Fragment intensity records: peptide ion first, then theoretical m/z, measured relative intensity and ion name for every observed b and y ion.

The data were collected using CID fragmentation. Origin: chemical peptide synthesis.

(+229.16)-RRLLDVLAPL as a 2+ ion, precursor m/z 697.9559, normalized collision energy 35
229.155 <11%> "y2"
300.192 <3%> "y3"
386.271 <3%> "b1"
442.287 <100%> "b5(2+)"
491.822 <14%> "b6(2+)"
505.324 <1%> "y9(2+)"
512.344 <5%> "y5"
542.372 <5%> "b2"
548.364 <34%> "b7(2+)"
583.882 <94%> "b8(2+)"
627.371 <3%> "y6"
632.409 <68%> "b9(2+)"
655.456 <7%> "b3"
768.541 <3%> "b4"
883.568 <14%> "b5"
982.636 <1%> "b6"
1009.640 <4%> "y9"
1095.720 <1%> "b7"
1166.757 <5%> "b8"

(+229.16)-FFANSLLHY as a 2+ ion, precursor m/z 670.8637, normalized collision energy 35
273.158 <2%> "y4(2+)"
319.140 <26%> "y2"
377.239 <2%> "b1"
432.224 <5%> "y3"
524.307 <4%> "b2"
545.308 <2%> "y4"
580.327 <77%> "b8(2+)"
595.344 <3%> "b3"
632.340 <3%> "y5"
709.387 <4%> "b4"
796.419 <12%> "b5"
817.420 <1%> "y7"
909.503 <32%> "b6"
964.489 <2%> "y8"
1022.587 <100%> "b7"
1159.646 <2%> "b8"

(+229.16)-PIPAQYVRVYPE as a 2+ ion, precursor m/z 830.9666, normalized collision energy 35
245.113 <3%> "y2"
327.223 <1%> "b1"
408.177 <2%> "y3"
440.307 <37%> "b2"
577.848 <23%> "b8(2+)"
608.397 <3%> "b4"
627.382 <11%> "b9(2+)"
663.346 <4%> "y5"
708.914 <60%> "b10(2+)"
736.456 <8%> "b5"
757.440 <15%> "b11(2+)"
762.414 <2%> "y6"
899.519 <7%> "b6"
925.478 <5%> "y7"
998.587 <5%> "b7"
1053.536 <3%> "y8"
1124.573 <3%> "y9"
1154.688 <1%> "b8"
1221.626 <100%> "y10"
1253.757 <2%> "b9"
1334.710 <4%> "y11"
1416.820 <8%> "b10"

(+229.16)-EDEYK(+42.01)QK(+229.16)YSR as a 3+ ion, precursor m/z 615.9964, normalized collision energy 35
175.119 <1%> "y1"
262.151 <1%> "y2"
359.213 <10%> "b1"
391.740 <5%> "y4(2+)"
425.214 <4%> "y3"
455.769 <3%> "y5(2+)"
468.729 <2%> "b5(2+)"
474.240 <58%> "b2"
532.759 <2%> "b6(2+)"
540.822 <6%> "y6(2+)"
603.282 <23%> "b3"
622.353 <15%> "y7(2+)"
686.875 <100%> "y8(2+)"
711.387 <31%> "b7(2+)"
744.388 <15%> "y9(2+)"
766.346 <11%> "b4"
782.472 <3%> "y4"
792.919 <21%> "b8(2+)"
836.435 <45%> "b9(2+)"
910.531 <3%> "y5"
936.451 <5%> "b5"
1064.510 <3%> "b6"